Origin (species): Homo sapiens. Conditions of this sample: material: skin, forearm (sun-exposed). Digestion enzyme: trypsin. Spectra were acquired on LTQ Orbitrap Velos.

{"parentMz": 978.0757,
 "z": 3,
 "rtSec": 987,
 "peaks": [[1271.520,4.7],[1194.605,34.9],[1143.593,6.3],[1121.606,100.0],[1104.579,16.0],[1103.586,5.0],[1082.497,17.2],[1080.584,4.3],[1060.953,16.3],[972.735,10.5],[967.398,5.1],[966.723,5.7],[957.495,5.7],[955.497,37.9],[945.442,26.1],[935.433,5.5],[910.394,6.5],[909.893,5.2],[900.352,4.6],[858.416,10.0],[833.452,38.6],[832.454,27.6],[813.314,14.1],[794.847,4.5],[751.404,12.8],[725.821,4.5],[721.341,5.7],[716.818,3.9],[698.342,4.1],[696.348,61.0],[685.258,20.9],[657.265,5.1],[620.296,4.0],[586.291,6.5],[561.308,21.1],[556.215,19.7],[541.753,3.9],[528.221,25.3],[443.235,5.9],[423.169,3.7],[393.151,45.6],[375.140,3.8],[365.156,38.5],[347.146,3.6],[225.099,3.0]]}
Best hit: (pyro)-QGSHYEQSVDSSGHSGSHHSHTTSQER - near certain
Modifications: cyclisation to pyroglutamate on the N-terminus
Theoretical neutral mass: 2931.2153 Da
Precursor error: -3.4 ppm
Matched intensity: 38%
Bond coverage: 13 of 26
Protein match: Filaggrin (FLG, P20930)
Protein's organism: Homo sapiens
Precursor neutral mass: 2931.205 Da
Residues the ladder does not order: Q1-H4, S11-H14, S15-H18, T23-R27
Annotated peaks: 365.156 = a4, 375.140 = b4-H2O, 393.151 = b4, 528.221 = a5, 541.753 = y9++, 556.215 = b5, 620.296 = y5, 657.265 = a6, 685.258 = b6, 716.818 = y13-H2O++, 721.341 = y6, 725.821 = y13++, 813.314 = b7, 858.416 = y7, 900.352 = b8, 909.893 = y17++, 910.394 = y17++ iso1, 945.442 = y8, 967.398 = y18++, 1082.497 = y9